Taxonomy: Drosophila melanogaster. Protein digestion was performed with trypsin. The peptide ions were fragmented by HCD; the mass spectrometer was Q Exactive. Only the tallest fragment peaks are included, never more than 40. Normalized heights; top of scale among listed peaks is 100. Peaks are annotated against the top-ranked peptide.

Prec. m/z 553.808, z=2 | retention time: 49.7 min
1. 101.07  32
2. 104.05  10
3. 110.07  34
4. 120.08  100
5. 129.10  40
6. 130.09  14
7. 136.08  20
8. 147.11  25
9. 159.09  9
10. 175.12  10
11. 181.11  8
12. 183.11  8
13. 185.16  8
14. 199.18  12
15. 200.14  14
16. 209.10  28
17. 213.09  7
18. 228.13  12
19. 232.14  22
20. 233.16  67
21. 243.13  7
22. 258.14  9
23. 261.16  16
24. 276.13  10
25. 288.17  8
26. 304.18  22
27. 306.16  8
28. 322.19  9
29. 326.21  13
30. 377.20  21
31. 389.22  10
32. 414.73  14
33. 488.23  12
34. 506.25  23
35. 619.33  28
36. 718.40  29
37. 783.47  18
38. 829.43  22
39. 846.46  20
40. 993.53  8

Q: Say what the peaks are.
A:
mz,ion
147.11,y1 +K
377.20,y3 +TE
506.25,y4 +E
619.33,y5 +I
718.40,y6 +V
846.46,y7 +Q
993.53,y8 +F
261.16,b2 +LF
389.22,b3 +Q
129.10,y1-H2O
130.09,y1-NH3
258.14,y2-H2O
488.23,y4-H2O
829.43,y7-NH3
414.73,y7-H2O^2
233.16,a2
200.14,int(QV-CO)
228.13,int(QV)
243.13,int(IE)
101.07,Imm-Q
120.08,Imm-F

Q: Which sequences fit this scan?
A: LFQVIETEK
Certainty: 99%
Competing matches: none found

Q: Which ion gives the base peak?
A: Peak m/z 120.08 -> Imm-F: the immonium ion of phenylalanine.

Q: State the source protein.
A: MAP/microtubule affinity-regulating kinase 3 (par-1, A1ZBL9), residues 315 to 323.